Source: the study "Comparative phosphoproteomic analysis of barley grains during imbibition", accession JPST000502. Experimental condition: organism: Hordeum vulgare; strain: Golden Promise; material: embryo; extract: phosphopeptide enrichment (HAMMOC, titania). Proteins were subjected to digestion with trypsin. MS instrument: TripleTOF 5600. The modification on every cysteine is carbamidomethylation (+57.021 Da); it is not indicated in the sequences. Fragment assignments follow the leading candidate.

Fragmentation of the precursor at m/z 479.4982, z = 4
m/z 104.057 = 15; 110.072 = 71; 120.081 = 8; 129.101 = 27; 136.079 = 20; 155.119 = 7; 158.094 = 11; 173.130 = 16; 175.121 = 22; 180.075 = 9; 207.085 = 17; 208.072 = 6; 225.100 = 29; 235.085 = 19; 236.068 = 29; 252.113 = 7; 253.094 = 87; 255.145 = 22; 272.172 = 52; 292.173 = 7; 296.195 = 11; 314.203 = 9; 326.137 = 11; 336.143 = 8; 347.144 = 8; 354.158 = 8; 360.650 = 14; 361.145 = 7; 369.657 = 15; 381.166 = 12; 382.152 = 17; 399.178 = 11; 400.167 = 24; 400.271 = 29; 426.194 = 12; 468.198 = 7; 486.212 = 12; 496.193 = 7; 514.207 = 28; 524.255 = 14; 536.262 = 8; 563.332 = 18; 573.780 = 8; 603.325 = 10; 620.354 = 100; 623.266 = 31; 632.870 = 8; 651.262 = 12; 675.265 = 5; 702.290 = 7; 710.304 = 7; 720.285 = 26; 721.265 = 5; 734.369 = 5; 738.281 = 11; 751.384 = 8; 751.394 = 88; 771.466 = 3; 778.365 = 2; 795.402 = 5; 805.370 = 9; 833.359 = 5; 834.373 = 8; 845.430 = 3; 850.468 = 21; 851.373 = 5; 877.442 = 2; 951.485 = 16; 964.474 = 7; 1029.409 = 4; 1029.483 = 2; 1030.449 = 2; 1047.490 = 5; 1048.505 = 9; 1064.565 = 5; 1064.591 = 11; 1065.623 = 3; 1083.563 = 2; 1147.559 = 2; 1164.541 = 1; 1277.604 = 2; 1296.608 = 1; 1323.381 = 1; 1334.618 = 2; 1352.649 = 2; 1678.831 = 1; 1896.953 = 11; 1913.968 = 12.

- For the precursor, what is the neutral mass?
  The calculation (m/z − 1.00728) × 4 returns 1913.964 Da.

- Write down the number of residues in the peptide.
  16 residues in total.

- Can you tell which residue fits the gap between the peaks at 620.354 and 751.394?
  The distance between the peaks is 131.040, which fits the residue mass of methionine (M), 131.040.

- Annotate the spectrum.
  110.07: immonium H, 120.08: immonium F, 158.09: y1-NH3, 175.12: y1, 225.10: a2, 235.09: b2-H2O, 253.09: b2, 255.15: y2-NH3, 272.17: y2, 326.14: b5^2, 360.65: b6-H2O^2, 361.15: b6-NH3^2, 369.66: b6^2, 382.15: b3-H2O, 399.18: HFN internal, 400.17: b3, 400.27: y3, 426.19: b7^2, 486.21: a4, 496.19: b4-H2O, 514.21: b4, 524.26: b9-H2O^2, 563.33: y4, 573.78: b10-H2O^2, 603.33: y5-NH3, 620.35: y5, 632.87: y11^2, 651.26: b5, 710.30: a6, 720.29: b6-H2O, 721.27: b6-NH3, 734.37: y6-NH3, 738.28: b6, 751.39: y6, 833.36: b7-H2O, 850.47: y7, 851.37: b7, 964.47: b8, 1047.49: b9-H2O, 1048.51: b9-NH3, 1064.59: y9, 1147.56: b10-NH3, 1277.60: b11-H2O, 1334.62: b12-H2O, 1352.65: b12

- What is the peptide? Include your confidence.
    DHFNHSILTVMGYKPR (0.99)

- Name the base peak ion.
  You are looking at y5 at m/z 620.354, which corresponds to the last 5 residues (GYKPR), charge 1+.